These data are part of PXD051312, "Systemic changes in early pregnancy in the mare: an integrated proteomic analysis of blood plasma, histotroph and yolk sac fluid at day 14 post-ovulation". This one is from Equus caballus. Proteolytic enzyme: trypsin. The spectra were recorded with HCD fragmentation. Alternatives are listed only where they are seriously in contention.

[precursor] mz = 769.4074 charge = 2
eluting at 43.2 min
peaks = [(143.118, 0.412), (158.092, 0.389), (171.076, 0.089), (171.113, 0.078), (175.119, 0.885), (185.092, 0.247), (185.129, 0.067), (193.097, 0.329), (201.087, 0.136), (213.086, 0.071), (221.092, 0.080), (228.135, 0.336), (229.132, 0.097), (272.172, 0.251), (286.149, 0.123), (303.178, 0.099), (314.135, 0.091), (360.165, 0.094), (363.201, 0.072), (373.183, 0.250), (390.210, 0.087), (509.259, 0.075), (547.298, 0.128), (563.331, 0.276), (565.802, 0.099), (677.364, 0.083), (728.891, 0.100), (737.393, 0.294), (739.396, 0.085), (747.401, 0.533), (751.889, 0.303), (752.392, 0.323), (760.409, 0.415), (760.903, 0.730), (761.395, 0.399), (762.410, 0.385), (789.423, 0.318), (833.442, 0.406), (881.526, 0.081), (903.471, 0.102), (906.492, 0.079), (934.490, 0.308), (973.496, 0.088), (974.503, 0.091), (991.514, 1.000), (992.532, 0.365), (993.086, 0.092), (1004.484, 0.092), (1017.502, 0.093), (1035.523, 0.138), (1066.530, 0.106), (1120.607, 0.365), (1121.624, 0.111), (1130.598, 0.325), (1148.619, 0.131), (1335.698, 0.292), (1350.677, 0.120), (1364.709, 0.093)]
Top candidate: GLGYRGTAGTTISGAR - 99%
Elemental formula: C64H108N22O22; Calculated mass: 1536.8009 Da; Matched intensity: 50%; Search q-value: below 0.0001; Protein match: Coagulation factor XII (F12, F7DGR1); Residues: 222-237; Protein's organism: Equus caballus; Measured neutral mass: 1536.800 Da; Stretches of unproven order: G1-L2, Y4-R5, G6-A8, G9-T11, G14-A15
What each peak is: 991.51 [y11], 175.12 [y1], 760.90 [p-NH3 2+], 760.41 [p-H2O 2+], 143.12 [a2], 158.09 [y1-NH3], 762.41 [y8], 228.14 [b3], 193.10 [int. GY-CO], 1130.60 [b12-H2O], 373.18 [b4-H2O], 1035.52 [b11], 547.30 [b5], 286.15 [y3-NH3], 1350.68 [y14-NH3], 303.18 [y3], 565.80 [b12-H2O 2+], 229.13 [y2-NH3], 1017.50 [b11-H2O], 390.21 [y4], 221.09 [int. GY], 171.11 [b2], 509.26 [b11-H2O 2+]